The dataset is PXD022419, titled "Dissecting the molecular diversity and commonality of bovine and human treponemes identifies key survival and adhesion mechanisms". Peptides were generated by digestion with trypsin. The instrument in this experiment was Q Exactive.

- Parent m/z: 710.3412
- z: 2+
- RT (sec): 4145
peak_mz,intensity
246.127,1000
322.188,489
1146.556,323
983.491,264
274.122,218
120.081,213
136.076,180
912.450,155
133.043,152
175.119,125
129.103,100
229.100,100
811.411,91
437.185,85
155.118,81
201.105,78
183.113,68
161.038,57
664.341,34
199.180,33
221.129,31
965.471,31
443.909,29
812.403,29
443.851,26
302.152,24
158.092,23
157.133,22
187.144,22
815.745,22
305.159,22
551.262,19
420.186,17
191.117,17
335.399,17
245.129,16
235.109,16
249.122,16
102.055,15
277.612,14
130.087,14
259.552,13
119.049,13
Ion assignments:
a2	246.127
y2	322.188
y9	1146.556
y8	983.491
b2	274.122
Imm-F	120.081
Imm-Y	136.076
y7	912.450
a1	133.043
y1	175.119
y6	811.411
b3	437.185
y5	664.341
TF-CO internal	221.129
y1-NH3	158.092
y2-NH3	305.159
y4	551.262
y3-NH3	420.186
YA internal	235.109
TF internal	249.122
Assignment: C[Carbamidomethyl]LYATFLNDFR
Conf.: 99%
Could also be: nothing close
Molecular formula: C65H94N16O18S | Theoretical neutral mass: 1418.6653 Da | Matched intensity: 81% | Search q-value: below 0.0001 | Protein: DUF2225 domain-containing protein (FUT82_13535, A0A0B7GZ90) | Location: 80-90 | Neutral mass: 1418.668 Da